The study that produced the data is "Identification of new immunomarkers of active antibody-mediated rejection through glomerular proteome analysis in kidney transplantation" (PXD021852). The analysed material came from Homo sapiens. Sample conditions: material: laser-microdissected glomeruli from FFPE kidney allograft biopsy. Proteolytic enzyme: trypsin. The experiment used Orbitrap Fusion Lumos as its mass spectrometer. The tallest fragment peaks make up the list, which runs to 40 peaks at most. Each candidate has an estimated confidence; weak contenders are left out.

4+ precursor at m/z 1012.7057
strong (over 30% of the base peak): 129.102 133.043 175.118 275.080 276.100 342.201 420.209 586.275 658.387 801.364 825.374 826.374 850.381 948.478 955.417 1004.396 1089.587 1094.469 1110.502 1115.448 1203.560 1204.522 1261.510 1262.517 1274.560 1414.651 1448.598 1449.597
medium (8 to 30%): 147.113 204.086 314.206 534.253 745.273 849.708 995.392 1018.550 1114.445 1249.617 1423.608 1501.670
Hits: {"S[+27.9949]LLESEDC[+57.0215]KLPSNPC[+57.0215]ATTNAC[+57.0215]EKPIGSC[+57.0215]VTNPC[+57.0215]GPR": 0.10, "SLLES[+27.9949]EDC[+57.0215]KLPSNPC[+57.0215]ATTNAC[+57.0215]EKPIGSC[+57.0215]VTNPC[+57.0215]GPR": 0.10, "[+27.9949]-SLLESEDC[+57.0215]KLPSNPC[+57.0215]ATTNAC[+57.0215]EKPIGSC[+57.0215]VTNPC[+57.0215]GPR": 0.05}
Assignments under the best match: y13 at 1414.651; y11 at 1204.522; b10 at 1203.560; imm(C(cam)) at 133.043; y5 at 586.275; b3 at 342.201; y1 at 175.118; y7 at 801.364; y23+++ at 849.708; a3 at 314.206; b13 at 1501.670